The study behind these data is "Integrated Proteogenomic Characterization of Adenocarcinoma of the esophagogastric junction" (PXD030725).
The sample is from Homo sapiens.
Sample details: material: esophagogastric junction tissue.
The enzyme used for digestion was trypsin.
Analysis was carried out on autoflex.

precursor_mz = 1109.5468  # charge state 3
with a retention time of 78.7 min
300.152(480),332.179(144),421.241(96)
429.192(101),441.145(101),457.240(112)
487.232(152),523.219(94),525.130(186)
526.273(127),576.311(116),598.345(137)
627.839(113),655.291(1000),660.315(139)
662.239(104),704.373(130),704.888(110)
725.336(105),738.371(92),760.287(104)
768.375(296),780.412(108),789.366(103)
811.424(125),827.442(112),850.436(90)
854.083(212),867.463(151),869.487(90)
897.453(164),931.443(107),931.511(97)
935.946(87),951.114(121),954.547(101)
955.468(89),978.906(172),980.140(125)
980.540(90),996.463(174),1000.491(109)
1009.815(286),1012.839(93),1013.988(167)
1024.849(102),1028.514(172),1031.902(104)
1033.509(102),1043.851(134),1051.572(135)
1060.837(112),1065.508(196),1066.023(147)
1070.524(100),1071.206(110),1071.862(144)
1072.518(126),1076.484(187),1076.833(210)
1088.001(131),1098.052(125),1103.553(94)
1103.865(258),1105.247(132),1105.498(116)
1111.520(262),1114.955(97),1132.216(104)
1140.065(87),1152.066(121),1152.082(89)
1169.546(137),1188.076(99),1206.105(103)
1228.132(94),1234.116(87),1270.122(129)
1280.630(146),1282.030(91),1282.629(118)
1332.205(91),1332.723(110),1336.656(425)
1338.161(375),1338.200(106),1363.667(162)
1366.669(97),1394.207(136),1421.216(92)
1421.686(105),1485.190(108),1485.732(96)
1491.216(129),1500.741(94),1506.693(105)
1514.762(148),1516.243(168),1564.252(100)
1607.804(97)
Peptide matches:
- GGMIQTAEQYQFLHHTLALYAGQLPEEPSP, high, 90%
Molecular formula: C150H224N38O46S | Taxon: Homo sapiens | Neutral mass: 3325.619 Da | Order not fixed by the main ion series: G1-Q5, T6-E8, Y10-A18, A21-Q23, P25-E26, P28-P30
Peak annotations: {"y6": 655.291, "y3": 300.152, "b24^2+": 1336.656, "y7": 768.375, "prec-NH3^3+": 1103.865, "b18^2+": 1013.988, "b5": 487.232, "y11-H2O": 1169.546, "y22^2+": 1270.122, "internal QFLH": 526.273, "b20^2+": 1152.066, "y12-H2O": 1282.629, "y21^2+": 1206.105, "y4": 429.192, "b19^2+": 1070.524, "prec-H2O^3+": 1103.553}